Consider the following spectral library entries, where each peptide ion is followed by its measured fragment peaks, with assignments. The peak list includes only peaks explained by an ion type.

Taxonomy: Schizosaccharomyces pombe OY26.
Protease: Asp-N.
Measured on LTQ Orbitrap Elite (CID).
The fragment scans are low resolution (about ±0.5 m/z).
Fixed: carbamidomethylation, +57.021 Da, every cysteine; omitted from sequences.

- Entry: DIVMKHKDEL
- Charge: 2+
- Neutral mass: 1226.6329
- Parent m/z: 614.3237
[1000.48,109] y8+ M+1
[999.45,256] y8+
[967.47,103] b8+
[949.41,71] b8-H2O+
[901.44,184] y7+ M+1
[900.47,522] y7+
[882.47,97] y7-H2O+
[852.51,202] b7+
[770.37,198] y6+ M+1
[769.38,614] y6+
[706.34,316] b6-H2O+
[642.35,152] y5+ M+1
[641.31,624] y5+
[623.27,78] y5-H2O+
[570.32,81] b5-NH3+
[556.87,345] y9++
[548.98,818] b9++
[505.26,82] y4+ M+1
[504.29,247] y4+
[500.44,999] y8++
[484.29,214] b8++
[459.23,98] b4+
[450.95,218] y7++
[426.81,84] b7++
[328.14,311] b3+
[229.04,337] b2+
[201.04,486] a2+
ID confidence: 99%

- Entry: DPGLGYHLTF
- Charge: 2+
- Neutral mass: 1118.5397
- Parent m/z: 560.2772
[955.66,74] b9+ M+1
[954.47,203] b9+
[907.48,139] y8+
[854.44,60] b8+ M+1
[853.40,251] b8+
[850.44,92] y7+
[740.21,134] b7+
[738.42,362] y6+ M+1
[737.37,999] y6+
[719.35,129] y6-H2O+
[680.26,124] y5+
[662.37,68] y5-H2O+
[517.23,80] y4+
[502.89,328] y9++
[477.73,468] b9++
[454.43,92] y8++
[440.23,121] b5+
[383.20,362] b4+
[355.21,260] a4+
[270.08,305] b3+
[267.13,115] y2+
[252.06,100] b3-H2O+
[212.98,194] b2+
[165.95,61] y1+
ID confidence: 99%

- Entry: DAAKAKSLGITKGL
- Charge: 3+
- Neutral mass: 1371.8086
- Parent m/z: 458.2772
[594.04,115] y12++
[589.37,27] y6+ M+1
[588.35,110] y6+
[531.38,49] y5+
[528.60,167] b11++
[419.82,999] y13+++
[418.28,54] y4+
ID confidence: 99%